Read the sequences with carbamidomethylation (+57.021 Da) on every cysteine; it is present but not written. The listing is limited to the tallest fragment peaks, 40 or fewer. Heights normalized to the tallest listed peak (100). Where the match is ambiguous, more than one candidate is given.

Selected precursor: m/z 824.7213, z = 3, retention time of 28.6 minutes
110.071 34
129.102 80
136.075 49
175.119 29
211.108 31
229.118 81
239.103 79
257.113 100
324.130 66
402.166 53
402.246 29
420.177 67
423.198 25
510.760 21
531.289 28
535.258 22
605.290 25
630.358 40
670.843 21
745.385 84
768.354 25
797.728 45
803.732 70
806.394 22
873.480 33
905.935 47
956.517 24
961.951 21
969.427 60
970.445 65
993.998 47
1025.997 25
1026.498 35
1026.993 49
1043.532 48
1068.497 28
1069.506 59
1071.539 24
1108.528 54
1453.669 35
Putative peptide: (+26)-ETYLEAENGKDKVSNYSGNAEK 40%
Measured neutral mass: 2471.142 Da
Peak annotations: y6 605.290 | y7 768.354 | y9 969.427 | y10 1068.497 | y17(2+) 905.935 | y18(2+) 970.445 | y19(2+) 1026.993 | y20(2+) 1108.528 | b2 257.113 | b3 420.177 | y1-H2O 129.102 | b2-H2O 239.103 | b3-H2O 402.166 | a2 229.118 | immonium Y 136.075

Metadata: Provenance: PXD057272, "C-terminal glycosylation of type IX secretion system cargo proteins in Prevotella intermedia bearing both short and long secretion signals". Sample organism: Prevotella intermedia ATCC 25611 = DSM 20706. Recorded for this sample: strain: ATCC 25611; medium: brain-heart infusion and tryptic soy broth with hemin, vitamin K and cysteine; time: 24 h growth. Proteolysis was carried out with trypsin. Tandem mass spectra were obtained on Orbitrap Fusion Lumos.